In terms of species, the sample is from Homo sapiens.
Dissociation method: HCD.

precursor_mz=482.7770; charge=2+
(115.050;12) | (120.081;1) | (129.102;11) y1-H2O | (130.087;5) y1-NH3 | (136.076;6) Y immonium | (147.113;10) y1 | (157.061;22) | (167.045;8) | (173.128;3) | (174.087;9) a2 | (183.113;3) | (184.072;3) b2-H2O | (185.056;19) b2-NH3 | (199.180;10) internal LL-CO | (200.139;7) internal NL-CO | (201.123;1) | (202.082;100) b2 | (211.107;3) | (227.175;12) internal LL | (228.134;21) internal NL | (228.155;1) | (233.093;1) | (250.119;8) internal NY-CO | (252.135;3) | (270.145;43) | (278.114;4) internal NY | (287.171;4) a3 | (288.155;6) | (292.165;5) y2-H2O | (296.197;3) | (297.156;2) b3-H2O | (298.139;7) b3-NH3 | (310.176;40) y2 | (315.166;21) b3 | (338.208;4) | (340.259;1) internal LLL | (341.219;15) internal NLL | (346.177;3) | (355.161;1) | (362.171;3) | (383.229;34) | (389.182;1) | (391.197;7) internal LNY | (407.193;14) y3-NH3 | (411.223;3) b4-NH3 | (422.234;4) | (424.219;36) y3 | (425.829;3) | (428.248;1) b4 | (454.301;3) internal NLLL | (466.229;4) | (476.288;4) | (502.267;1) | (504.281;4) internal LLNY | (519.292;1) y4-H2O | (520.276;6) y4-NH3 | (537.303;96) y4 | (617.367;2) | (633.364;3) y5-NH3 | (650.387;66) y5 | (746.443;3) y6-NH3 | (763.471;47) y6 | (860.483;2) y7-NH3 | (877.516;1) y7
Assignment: SNLLLNYK (prob. 0.99)
Mods: none
Bonds covered: 7 of 7
From protein: Serine/threonine-protein kinase VRK1 (VRK1, Q99986)
Protein positions: 181-188
Protein's organism: Homo sapiens
Order taken from the database: none